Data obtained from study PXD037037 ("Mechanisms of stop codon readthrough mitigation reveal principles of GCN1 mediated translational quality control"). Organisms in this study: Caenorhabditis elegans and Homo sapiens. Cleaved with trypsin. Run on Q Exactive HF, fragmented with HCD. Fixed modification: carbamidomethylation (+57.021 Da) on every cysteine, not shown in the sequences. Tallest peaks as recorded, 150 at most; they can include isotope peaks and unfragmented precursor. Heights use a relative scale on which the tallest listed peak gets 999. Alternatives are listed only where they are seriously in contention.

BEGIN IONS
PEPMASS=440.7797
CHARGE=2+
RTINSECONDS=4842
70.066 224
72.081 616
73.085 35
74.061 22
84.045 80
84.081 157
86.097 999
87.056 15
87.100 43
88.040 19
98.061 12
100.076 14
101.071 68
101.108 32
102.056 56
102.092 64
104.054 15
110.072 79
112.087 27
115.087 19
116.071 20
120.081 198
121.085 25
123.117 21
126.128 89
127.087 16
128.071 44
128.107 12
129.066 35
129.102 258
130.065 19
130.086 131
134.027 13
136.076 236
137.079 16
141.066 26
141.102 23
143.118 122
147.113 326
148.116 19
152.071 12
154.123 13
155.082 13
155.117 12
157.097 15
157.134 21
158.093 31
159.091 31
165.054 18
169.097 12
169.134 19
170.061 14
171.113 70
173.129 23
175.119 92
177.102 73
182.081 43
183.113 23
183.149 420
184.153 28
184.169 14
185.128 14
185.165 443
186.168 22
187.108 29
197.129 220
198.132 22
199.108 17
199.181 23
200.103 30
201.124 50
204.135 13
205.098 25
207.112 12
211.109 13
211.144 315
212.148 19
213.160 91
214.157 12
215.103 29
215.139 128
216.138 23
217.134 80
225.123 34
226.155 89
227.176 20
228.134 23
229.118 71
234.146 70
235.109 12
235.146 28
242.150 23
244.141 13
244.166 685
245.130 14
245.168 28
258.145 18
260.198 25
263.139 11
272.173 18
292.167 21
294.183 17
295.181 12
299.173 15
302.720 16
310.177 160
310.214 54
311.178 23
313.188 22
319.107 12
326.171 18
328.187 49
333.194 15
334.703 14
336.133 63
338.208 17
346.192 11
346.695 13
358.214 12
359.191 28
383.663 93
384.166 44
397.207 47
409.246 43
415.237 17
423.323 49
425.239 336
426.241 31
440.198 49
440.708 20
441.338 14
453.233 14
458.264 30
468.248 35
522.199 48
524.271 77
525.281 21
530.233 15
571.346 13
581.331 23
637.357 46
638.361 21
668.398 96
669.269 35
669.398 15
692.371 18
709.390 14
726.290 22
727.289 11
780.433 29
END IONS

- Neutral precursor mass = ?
  Evaluating 2 × (m/z − 1.00728) gives 879.545 Da.

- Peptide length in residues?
  Residues: 8.

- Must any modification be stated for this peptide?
  No, none to report.

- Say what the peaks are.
  70.066 immonium P, 72.081 immonium V, 73.085 immonium V 13C, 84.081 immonium K-NH3, 86.097 immonium L/I, 87.100 immonium L/I 13C, 88.040 immonium D, 101.108 immonium K, 129.102 y1-H2O, 130.086 y1-NH3, 147.113 y1, 148.116 y1 13C, 183.149 internal IP-CO, 184.153 internal IP-CO 13C, 185.165 a2, 186.168 a2 13C, 187.108 internal VD-CO, 211.144 internal IP, 212.148 internal IP 13C, 213.160 b2, 215.103 internal VD, 226.155 y2-H2O, 244.166 y2, 245.168 y2 13C, 310.214 b3, 328.187 internal IVD, 334.703 y6++, 359.191 y3, 425.239 internal PIVD, 426.241 internal PIVD 13C, 458.264 y4, 571.346 y5, 668.398 y6, 669.398 y6 13C

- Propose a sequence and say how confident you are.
  VIPIVDPK 0.99

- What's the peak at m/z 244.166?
  The peak at m/z 244.166 is y2: the last 2 residues (PK), charge 1+.

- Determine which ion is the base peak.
  The m/z 86.097 peak is immonium L/I, meaning the immonium ion of leucine or isoleucine.

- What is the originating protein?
  Protein CASC3 (casc-3, G5EDE4, Caenorhabditis elegans), residues 574 to 581.

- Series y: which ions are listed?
  y1, y2, y3, y4, y5 and y6.